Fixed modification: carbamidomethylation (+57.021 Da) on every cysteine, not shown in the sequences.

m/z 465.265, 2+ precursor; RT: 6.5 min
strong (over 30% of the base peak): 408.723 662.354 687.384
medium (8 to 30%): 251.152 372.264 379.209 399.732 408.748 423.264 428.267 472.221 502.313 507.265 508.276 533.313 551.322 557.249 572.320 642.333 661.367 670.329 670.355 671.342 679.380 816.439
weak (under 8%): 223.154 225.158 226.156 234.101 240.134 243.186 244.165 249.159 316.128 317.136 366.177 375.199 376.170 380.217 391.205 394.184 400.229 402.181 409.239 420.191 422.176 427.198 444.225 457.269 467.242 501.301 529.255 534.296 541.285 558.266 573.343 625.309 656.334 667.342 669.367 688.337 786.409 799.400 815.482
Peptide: LHQQYLK (98%)
Mods: none | Calculated monoisotopic mass: 928.5131 Da | Explained intensity: 40% | Bond coverage: 5 of 6 | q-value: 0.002 | Neutral mass: 928.515 Da
Labelled peaks: 223.154 (a2+), 251.152 (b2+), 379.209 (b3+), 394.184 (internal HQQ), 408.723 (y6++), 420.191 (internal QQY), 423.264 (y3+), 507.265 (b4+), 533.313 (y4-H2O+), 534.296 (y4-NH3+), 551.322 (y4+), 557.249 (internal HQQY), 662.354 (y5-NH3+), 670.329 (b5+), 679.380 (y5+), 799.400 (y6-NH3+), 816.439 (y6+)

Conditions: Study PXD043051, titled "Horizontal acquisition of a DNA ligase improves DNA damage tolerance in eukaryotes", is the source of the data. This one is from Adineta vaga. Experimental condition: material: whole animal soluble protein extract. The proteins had been digested by trypsin. These spectra were measured on timsTOF Pro.